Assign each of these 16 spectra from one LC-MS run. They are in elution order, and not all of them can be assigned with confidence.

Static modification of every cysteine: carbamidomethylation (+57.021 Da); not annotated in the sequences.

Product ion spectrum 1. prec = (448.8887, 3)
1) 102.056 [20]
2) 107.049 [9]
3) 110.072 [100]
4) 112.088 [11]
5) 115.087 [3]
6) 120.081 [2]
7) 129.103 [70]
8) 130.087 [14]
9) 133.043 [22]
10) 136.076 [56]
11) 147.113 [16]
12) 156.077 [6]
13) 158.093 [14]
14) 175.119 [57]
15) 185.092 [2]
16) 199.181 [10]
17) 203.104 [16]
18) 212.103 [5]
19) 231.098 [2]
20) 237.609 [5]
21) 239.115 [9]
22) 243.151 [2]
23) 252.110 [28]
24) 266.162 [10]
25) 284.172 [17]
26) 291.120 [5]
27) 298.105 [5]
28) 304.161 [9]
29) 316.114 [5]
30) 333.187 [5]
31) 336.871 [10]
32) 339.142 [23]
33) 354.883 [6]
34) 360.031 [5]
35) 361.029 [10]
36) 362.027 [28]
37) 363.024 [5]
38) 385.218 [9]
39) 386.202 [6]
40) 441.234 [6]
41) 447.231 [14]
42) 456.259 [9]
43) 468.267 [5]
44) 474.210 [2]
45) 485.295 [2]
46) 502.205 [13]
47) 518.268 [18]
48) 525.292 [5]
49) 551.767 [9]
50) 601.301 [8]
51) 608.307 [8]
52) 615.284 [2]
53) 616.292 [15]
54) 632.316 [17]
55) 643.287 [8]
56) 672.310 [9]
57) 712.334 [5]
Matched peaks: {"y1": 175.119, "y3": 333.187, "y4": 447.231, "y5": 518.268, "y6": 632.316, "b2": 231.098, "b6": 616.292, "y1-NH3": 158.093, "y6-NH3": 615.284, "y7-NH3": 712.334, "a2": 203.104, "int(KDAA)": 386.202, "Imm-E": 102.056, "Imm-R-NH3": 112.088}
Best match: TEKDAAPNANSAR (confidence 99%)
Share of listed intensity explained: 25%
Bonds covered: 7 of 12
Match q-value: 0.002
Another precursor seems to contribute: HNSYTCEATHK (3+), giving y1 147.113, b2 252.110, y2 284.172, b3 339.142, y3 385.218, y4 456.259, b4 502.205

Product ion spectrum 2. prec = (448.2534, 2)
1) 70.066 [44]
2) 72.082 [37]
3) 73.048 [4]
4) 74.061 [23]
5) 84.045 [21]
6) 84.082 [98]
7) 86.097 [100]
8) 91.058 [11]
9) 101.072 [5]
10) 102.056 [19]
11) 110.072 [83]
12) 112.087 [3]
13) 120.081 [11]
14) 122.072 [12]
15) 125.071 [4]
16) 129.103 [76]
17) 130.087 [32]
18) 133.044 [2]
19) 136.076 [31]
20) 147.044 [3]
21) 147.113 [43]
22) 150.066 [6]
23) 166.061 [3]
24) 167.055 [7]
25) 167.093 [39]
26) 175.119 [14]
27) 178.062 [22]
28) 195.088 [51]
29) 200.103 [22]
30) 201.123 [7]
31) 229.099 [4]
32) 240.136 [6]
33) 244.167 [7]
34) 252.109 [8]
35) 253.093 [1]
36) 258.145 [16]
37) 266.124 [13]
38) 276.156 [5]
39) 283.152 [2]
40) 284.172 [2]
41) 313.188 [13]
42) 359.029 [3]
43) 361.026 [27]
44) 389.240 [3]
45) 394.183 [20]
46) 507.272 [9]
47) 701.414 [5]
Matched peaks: {"y1": 147.113, "y2": 276.156, "y3": 389.240, "y6": 701.414, "b2": 195.088, "b3": 266.124, "b4": 394.183, "b5": 507.272, "y1-H2O": 129.103, "y1-NH3": 130.087, "y2-H2O": 258.145, "a2": 167.093, "int(AQ)": 200.103, "int(AQI)": 313.188, "Imm-E-H2O": 84.045, "Imm-K-NH3": 84.082, "Imm-L/I": 86.097, "Imm-Q": 101.072, "Imm-E": 102.056, "Imm-H": 110.072}
Best match: GHAQILEK (confidence 99%)
Share of listed intensity explained: 69%
Bonds covered: 6 of 7
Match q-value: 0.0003

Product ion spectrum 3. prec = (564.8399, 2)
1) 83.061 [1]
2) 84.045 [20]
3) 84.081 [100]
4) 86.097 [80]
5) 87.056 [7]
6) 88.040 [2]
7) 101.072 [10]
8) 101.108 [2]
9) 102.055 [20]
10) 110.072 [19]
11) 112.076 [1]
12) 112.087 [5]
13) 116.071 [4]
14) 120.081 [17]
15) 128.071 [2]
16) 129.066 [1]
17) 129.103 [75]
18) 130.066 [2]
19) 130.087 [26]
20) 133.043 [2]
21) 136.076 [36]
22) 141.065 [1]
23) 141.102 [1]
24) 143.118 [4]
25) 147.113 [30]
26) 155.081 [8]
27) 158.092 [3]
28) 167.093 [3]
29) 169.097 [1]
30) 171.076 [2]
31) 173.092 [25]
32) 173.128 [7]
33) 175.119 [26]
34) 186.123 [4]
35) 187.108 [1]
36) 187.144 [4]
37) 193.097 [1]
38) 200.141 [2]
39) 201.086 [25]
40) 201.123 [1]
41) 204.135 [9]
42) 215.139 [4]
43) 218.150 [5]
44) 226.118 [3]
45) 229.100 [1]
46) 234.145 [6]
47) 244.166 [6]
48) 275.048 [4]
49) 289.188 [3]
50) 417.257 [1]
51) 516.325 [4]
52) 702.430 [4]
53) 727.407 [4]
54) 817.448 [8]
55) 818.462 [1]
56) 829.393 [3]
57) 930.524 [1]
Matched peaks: {"y1": 147.113, "y2": 218.150, "y3": 289.188, "b2": 186.123, "b7": 727.407, "y1-H2O": 129.103, "y1-NH3": 130.087, "y2-H2O": 200.141, "y2-NH3": 201.123, "b2-NH3": 169.097, "a1": 101.108, "Imm-K-NH3": 84.081, "Imm-L/I": 86.097, "Imm-N": 87.056}
Best match: KGNVINTIAAK (confidence 70%)

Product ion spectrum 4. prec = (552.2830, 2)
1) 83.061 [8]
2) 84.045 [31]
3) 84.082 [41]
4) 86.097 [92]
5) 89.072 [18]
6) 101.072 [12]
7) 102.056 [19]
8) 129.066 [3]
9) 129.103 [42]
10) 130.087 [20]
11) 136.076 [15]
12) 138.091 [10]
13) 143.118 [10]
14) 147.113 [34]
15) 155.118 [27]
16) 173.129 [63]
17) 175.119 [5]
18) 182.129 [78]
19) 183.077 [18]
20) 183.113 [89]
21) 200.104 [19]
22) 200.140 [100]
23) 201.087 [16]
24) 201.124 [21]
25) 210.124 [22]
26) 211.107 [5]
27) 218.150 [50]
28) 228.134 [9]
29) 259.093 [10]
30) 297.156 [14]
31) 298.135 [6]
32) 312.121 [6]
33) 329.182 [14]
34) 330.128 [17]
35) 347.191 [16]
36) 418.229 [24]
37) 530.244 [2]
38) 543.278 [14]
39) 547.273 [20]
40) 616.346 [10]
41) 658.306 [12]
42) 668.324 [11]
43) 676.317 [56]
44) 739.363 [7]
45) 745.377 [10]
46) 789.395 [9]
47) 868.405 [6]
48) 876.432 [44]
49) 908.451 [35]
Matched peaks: {"y1": 147.113, "y2": 218.150, "y3": 347.191, "y4": 418.229, "y5": 547.273, "y6": 676.317, "y7": 789.395, "y8": 876.432, "b2": 228.134, "y1-H2O": 129.103, "y1-NH3": 130.087, "y2-NH3": 201.124, "y3-H2O": 329.182, "y5-NH3": 530.244, "y6-H2O": 658.306, "b2-H2O": 210.124, "b2-NH3": 211.107, "b3-H2O": 297.156, "b6-H2O": 668.324, "b7-H2O": 739.363, "b8-H2O": 868.405, "a1": 101.072, "a2": 200.140, "parent-H2O++": 543.278, "int(EA-H2O)": 183.077, "int(EA)": 201.087, "int(EE)": 259.093, "int(EEA-H2O)": 312.121, "int(EEA)": 330.128, "Imm-E-H2O": 84.045, "Imm-K-NH3": 84.082, "Imm-L/I": 86.097, "Imm-E": 102.056}
Best match: QVSIEEAEAK (confidence 99%)
Share of listed intensity explained: 67%
Bonds covered: 8 of 9
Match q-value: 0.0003
From protein: Ras-related protein RABH1b (RABH1B, O80501)
Protein positions: 131-140
Protein's organism: Arabidopsis thaliana

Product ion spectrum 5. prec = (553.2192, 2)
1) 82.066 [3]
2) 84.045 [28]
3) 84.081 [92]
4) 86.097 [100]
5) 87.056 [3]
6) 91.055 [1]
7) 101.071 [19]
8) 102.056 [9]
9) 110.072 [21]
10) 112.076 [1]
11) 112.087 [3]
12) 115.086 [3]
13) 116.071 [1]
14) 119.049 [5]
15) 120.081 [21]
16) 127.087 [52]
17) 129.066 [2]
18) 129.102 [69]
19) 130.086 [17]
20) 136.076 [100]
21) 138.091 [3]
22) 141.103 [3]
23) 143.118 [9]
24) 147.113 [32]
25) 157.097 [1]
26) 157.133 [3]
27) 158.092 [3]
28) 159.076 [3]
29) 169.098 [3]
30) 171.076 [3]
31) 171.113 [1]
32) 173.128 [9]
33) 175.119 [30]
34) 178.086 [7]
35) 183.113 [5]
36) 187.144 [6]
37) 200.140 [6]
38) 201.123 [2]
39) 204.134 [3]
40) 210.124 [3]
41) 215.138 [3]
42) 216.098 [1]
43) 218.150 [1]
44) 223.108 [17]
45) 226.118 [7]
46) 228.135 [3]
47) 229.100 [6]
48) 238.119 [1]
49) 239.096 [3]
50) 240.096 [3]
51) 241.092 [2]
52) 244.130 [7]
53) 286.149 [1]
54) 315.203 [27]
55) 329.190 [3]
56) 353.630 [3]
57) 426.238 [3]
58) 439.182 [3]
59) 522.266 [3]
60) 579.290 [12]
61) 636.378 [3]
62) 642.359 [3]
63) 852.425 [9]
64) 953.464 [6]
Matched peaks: none
Best match: no peptide assigned

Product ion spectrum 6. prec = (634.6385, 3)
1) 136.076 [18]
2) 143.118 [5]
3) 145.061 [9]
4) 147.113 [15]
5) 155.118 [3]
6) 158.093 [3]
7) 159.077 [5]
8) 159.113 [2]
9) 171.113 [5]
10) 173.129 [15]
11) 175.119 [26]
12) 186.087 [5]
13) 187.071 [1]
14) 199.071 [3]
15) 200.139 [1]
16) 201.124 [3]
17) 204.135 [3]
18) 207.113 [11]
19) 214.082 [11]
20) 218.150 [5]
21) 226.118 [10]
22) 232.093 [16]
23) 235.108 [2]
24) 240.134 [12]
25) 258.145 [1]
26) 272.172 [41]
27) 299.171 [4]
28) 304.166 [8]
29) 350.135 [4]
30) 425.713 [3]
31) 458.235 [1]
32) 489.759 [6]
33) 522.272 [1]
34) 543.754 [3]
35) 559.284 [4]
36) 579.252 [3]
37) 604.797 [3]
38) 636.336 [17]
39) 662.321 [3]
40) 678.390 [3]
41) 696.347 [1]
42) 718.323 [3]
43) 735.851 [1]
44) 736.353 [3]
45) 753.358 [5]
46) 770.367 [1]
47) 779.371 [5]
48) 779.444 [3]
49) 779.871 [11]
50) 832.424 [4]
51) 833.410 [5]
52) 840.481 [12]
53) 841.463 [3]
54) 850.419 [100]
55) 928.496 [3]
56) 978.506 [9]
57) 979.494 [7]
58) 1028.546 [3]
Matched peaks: {"y1": 175.119, "y2": 272.172, "y4": 458.235, "y5": 559.284, "y6": 696.347, "y7": 753.358, "y8": 850.419, "y8++": 425.713, "y9": 978.506, "y9++": 489.759, "y11++": 604.797, "y12++": 662.321, "y13++": 735.851, "y14++": 779.371, "b2": 145.061, "b3": 232.093, "y1-NH3": 158.093, "y14-H2O++": 770.367, "b3-H2O": 214.082, "int(TG)": 159.077, "int(SI-CO)": 173.129, "int(GE)": 187.071, "int(SI)": 201.124, "int(SF-CO)": 207.113, "int(SF)": 235.108, "int(EK-H2O)": 240.134, "int(EK)": 258.145, "int(SFD)": 350.135, "int(PGHTGE)": 579.252}
Best match: SGSISFDTEKPGHTGEPR (confidence 99%)
Share of listed intensity explained: 64%
Bonds covered: 14 of 17
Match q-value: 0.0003

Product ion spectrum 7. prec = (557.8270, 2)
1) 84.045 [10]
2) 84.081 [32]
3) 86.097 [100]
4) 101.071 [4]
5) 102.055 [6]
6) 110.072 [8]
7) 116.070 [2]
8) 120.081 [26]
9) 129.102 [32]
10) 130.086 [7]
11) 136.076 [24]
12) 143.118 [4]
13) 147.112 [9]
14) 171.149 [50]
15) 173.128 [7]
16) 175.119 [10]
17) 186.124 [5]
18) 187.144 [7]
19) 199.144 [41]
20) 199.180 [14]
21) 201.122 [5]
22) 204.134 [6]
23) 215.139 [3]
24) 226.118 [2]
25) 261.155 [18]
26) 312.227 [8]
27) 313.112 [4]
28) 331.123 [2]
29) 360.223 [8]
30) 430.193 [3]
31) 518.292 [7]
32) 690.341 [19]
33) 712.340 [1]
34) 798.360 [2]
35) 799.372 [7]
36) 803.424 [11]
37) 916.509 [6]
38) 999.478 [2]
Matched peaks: {"y1": 147.112, "y8": 803.424, "y9": 916.509, "b2": 199.144, "b3": 312.227, "y1-H2O": 129.102, "y1-NH3": 130.086, "a2": 171.149, "int(LS-CO)": 173.128, "int(LS)": 201.122, "Imm-Q-NH3": 84.045, "Imm-K-NH3": 84.081, "Imm-L/I": 86.097, "Imm-Q": 101.071}
Best match: VVLSVQASSPK (confidence 40%)

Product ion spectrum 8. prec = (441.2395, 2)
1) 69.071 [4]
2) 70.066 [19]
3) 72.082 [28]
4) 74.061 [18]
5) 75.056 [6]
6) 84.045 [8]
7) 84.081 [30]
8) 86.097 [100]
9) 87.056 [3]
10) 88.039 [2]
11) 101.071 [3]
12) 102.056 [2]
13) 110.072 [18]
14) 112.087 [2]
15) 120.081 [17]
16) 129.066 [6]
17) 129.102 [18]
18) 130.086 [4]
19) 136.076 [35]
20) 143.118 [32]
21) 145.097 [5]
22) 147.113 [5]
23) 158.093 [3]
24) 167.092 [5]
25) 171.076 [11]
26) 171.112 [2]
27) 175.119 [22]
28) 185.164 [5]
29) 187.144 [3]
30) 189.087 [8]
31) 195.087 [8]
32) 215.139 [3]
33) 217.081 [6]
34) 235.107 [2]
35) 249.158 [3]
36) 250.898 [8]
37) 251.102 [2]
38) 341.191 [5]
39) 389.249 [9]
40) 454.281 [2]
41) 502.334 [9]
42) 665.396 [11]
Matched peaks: {"y1": 175.119, "y3": 389.249, "y4": 502.334, "y5": 665.396, "b2": 217.081, "y1-NH3": 158.093, "a1": 74.061, "a2": 189.087, "int(LT-CO)": 187.144, "int(LT)": 215.139, "Imm-L/I": 86.097, "Imm-D": 88.039, "Imm-R-NH3": 112.087, "Imm-Y": 136.076}
Best match: TDYLTLR (confidence 90%)
Share of listed intensity explained: 47%
Bonds covered: 4 of 6
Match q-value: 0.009

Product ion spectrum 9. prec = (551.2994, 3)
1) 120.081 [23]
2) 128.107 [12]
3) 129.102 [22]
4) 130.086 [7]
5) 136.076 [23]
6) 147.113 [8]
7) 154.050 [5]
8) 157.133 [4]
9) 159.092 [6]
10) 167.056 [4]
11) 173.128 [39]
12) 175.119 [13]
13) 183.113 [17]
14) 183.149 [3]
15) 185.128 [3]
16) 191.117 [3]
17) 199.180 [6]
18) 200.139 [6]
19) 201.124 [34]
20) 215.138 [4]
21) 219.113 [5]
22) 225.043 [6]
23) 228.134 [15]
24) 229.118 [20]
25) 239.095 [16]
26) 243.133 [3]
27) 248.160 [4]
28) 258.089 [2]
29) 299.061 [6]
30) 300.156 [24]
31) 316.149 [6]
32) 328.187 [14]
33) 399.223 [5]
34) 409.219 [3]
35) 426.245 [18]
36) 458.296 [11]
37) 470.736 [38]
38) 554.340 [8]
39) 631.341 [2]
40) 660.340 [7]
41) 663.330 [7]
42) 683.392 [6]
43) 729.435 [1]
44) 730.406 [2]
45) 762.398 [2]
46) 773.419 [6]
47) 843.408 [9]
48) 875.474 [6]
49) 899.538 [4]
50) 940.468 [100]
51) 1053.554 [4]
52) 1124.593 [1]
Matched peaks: {"y1": 175.119, "y4": 426.245, "y5": 554.340, "y6": 683.392, "y7": 843.408, "y8": 940.468, "y8++": 470.736, "y9": 1053.554, "y10": 1124.593, "b2": 201.124, "y4-NH3": 409.219, "b2-H2O": 183.113, "a2": 173.128, "int(LA-CO)": 157.133, "int(LA)": 185.128, "int(DL)": 229.118, "int(PC)": 258.089, "int(DLA)": 300.156, "int(TVD)": 316.149, "int(VDL)": 328.187, "int(VDLA)": 399.223}
Best match: VTVDLAIPCEKPGPR (confidence 99%)
Share of listed intensity explained: 61%
Bonds covered: 9 of 14
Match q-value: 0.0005

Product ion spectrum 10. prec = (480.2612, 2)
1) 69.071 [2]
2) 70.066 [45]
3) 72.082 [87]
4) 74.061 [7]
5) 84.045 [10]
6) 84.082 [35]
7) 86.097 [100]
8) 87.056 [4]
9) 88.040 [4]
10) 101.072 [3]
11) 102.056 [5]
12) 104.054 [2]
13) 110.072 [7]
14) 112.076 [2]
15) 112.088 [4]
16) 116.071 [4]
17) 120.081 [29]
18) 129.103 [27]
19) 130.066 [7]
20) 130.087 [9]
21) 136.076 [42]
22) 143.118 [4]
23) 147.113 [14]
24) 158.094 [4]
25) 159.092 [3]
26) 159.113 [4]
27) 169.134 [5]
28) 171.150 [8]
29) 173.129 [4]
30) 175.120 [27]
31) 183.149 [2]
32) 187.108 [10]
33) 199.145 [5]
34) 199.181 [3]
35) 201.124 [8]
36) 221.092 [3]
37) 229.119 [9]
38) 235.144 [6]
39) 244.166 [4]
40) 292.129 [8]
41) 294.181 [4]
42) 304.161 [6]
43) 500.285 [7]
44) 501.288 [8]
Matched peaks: none
Best match: unknown

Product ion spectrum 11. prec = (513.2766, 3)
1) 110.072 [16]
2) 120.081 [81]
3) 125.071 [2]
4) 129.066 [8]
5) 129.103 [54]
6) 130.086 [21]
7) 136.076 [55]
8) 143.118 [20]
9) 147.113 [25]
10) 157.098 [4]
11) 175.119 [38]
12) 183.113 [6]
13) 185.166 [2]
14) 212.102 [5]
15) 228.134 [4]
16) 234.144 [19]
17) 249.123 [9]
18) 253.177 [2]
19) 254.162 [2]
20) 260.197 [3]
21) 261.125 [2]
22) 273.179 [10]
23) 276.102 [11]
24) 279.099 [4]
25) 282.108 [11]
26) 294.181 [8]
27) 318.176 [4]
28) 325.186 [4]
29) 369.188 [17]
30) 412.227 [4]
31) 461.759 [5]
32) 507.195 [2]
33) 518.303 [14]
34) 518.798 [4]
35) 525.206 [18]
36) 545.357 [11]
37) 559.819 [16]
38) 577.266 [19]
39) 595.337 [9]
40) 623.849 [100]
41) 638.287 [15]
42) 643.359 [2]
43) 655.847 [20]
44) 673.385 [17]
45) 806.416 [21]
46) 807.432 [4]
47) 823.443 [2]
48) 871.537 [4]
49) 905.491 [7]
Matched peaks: {"y1": 175.119, "y4": 545.357, "y4++": 273.179, "y6": 823.443, "y6++": 412.227, "y7++": 461.759, "y8++": 518.303, "y11++": 655.847, "b2": 129.066, "b3": 228.134, "y5-NH3": 643.359, "y6-NH3": 806.416, "y7-NH3": 905.491, "y11-CH4SO++": 623.849, "int(GAM[Oxidation])": 276.102, "Imm-Y": 136.076}
Best match: GAVGAM[Oxidation]LVYDITRR (confidence 99%)
Share of listed intensity explained: 42%
Bonds covered: 7 of 13
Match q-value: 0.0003

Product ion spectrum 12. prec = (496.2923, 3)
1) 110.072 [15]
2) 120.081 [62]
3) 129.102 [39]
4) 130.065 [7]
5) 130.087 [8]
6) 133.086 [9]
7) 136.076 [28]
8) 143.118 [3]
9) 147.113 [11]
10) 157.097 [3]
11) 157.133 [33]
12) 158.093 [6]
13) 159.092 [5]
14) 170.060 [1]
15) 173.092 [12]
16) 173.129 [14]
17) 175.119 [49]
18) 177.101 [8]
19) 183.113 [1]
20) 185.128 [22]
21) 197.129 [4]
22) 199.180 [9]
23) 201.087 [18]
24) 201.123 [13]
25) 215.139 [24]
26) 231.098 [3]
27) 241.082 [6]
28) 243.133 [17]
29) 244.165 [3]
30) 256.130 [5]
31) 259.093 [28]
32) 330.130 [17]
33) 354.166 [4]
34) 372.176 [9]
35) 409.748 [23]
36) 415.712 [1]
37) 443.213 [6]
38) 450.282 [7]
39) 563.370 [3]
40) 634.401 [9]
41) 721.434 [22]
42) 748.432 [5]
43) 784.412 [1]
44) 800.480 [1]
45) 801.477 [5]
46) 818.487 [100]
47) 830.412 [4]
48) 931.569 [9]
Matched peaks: {"y1": 175.119, "y3": 450.282, "y4": 563.370, "y5": 634.401, "y6": 721.434, "y7": 818.487, "y7++": 409.748, "y8": 931.569, "b2": 185.128, "b4": 443.213, "y1-NH3": 158.093, "y7-H2O": 800.480, "a2": 157.133, "int(AE-CO)": 173.092, "int(AE)": 201.087, "int(EL-CO)": 215.139, "int(EE-CO)": 231.098, "int(EE-H2O)": 241.082, "int(EL)": 243.133, "int(PSA)": 256.130, "int(EE)": 259.093, "int(AEE)": 330.130, "int(EEL-H2O)": 354.166, "int(EEL)": 372.176, "Imm-F": 120.081}
Best match: LAEELLPSAIFKR (confidence 99%)
Share of listed intensity explained: 71%
Bonds covered: 9 of 12
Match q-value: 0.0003

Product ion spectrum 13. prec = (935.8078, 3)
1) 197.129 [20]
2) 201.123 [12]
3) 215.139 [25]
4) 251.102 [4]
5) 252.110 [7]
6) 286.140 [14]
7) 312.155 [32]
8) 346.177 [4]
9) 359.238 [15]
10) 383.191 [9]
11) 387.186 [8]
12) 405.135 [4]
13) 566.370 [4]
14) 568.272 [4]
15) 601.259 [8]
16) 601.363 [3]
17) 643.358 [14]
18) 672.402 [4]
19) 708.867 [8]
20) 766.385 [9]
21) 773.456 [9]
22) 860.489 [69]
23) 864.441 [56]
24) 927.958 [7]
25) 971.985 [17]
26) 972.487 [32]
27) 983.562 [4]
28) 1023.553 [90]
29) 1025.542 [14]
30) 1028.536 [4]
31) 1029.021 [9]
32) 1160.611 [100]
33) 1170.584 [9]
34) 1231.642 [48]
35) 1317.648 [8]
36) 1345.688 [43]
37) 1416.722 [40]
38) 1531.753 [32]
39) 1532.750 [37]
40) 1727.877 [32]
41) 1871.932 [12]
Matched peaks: {"y3": 359.238, "y5": 601.363, "y6": 672.402, "y7": 773.456, "y8": 860.489, "y9": 1023.553, "y10": 1160.611, "y11": 1231.642, "y12": 1345.688, "y13": 1416.722, "y13++": 708.867, "y14": 1531.753, "y14++": 766.385, "y16": 1727.877, "y16++": 864.441, "y18": 1871.932, "y19++": 971.985, "y20++": 1028.536, "b2": 215.139, "b4": 387.186, "y18-NH3++": 927.958, "b2-H2O": 197.129, "int(SL)": 201.123, "int(YS)": 251.102, "int(IGD)": 286.140, "int(PVD)": 312.155, "int(PVDA)": 383.191, "int(PVDANA)": 568.272, "y19++ iso1": 972.487, "y14 iso1": 1532.750}
Best match: TIGDYSLLAGSPVDANAHYSTALELAR (confidence 99%)
Share of listed intensity explained: 90%
Bonds covered: 17 of 26
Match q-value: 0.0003

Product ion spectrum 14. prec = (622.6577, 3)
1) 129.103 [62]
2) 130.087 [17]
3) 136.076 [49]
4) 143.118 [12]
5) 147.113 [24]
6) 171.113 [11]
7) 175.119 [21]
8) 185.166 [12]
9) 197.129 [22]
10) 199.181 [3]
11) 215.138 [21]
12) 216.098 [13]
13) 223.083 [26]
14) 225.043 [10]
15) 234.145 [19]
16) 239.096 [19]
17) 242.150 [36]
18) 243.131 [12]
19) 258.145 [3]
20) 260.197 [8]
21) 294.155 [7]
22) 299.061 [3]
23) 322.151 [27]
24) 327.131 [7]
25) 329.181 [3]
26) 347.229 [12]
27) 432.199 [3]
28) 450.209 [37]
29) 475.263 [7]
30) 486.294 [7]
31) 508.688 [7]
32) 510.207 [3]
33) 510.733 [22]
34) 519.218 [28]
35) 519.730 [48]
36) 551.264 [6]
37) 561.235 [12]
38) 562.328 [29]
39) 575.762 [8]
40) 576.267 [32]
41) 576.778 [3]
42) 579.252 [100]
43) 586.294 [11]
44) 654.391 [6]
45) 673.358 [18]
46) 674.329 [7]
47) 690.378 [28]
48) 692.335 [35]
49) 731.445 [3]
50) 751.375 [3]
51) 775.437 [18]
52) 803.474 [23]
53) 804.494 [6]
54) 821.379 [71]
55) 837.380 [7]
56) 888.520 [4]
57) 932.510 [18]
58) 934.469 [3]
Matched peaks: none
Best match: unidentified

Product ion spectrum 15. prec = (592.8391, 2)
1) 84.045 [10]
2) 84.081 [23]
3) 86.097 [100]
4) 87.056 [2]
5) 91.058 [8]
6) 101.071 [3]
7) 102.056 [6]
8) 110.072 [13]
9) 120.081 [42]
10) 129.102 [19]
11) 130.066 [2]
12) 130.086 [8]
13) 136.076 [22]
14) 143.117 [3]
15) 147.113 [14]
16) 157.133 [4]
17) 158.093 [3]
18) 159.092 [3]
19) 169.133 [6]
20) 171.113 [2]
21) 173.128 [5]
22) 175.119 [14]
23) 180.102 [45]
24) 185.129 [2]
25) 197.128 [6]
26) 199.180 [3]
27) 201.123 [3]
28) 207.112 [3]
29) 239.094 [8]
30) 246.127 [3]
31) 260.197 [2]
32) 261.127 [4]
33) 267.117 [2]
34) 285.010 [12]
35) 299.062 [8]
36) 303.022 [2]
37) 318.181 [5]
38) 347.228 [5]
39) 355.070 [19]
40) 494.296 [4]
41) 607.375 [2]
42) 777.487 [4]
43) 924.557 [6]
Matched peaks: {"y1": 147.113, "y2": 260.197, "y3": 347.228, "y4": 494.296, "y5": 607.375, "y7": 777.487, "y8": 924.557, "b2": 261.127, "y1-H2O": 129.102, "y1-NH3": 130.086, "b2-CH4SO": 197.128, "int(GL-CO)": 143.117, "int(GL)": 171.113, "int(SL-CO)": 173.128, "int(SL)": 201.123, "int(FGL)": 318.181, "Imm-K-NH3": 84.081, "Imm-L/I": 86.097, "Imm-F": 120.081}
Best match: LM[Oxidation]FGLLFSLK (confidence 99%)
Share of listed intensity explained: 56%
Bonds covered: 7 of 9
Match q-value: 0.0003
From protein: Trafficking protein particle complex subunit (At1g51160, A0A384KVJ5)
Protein positions: 56-65
Protein's organism: Arabidopsis thaliana

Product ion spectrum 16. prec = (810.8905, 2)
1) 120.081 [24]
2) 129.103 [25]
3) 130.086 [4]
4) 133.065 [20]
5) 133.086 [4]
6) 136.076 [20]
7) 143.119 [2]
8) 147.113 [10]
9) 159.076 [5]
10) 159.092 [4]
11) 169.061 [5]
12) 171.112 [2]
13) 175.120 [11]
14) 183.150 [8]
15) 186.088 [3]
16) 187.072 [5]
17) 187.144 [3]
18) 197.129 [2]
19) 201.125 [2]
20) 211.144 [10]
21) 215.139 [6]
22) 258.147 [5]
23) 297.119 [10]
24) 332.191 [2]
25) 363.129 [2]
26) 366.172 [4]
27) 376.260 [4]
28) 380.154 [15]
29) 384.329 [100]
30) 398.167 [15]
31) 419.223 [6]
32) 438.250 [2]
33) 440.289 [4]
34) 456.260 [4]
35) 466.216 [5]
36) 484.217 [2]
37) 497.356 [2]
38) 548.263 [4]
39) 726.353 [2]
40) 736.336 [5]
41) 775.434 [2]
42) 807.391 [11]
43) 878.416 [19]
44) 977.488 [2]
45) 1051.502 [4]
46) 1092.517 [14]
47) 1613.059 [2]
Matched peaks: {"y1": 147.113, "y3": 332.191, "y4": 419.223, "y5": 548.263, "y7": 736.336, "y8": 807.391, "y9": 878.416, "y10": 977.488, "y11": 1092.517, "b2": 187.072, "y1-H2O": 129.103, "y1-NH3": 130.086, "y2-NH3": 201.125, "b2-H2O": 169.061, "b3-H2O": 297.119, "b4-H2O": 398.167, "a2": 159.076}
Best match: EGQTIDVAATSESNAK (confidence 99%)
Share of listed intensity explained: 34%
Bonds covered: 10 of 15
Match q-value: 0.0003

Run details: This sample is of Arabidopsis thaliana origin. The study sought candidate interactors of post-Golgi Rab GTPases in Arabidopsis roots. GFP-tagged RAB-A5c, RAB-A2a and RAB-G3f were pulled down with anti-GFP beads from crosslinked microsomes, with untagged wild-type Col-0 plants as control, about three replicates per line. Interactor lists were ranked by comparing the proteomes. Sample conditions: strain: Col-0; material: roots; treatment: naphthyl acetic acid; dose: 5 µM; time: 3 days after treatment (17 days growth); medium: 0.3x Murashige and Skoog, 1% sucrose, liquid; extract: anti-GFP co-immunoprecipitation of crosslinked microsomes. Digestion: trypsin. MS instrument: Q Exactive.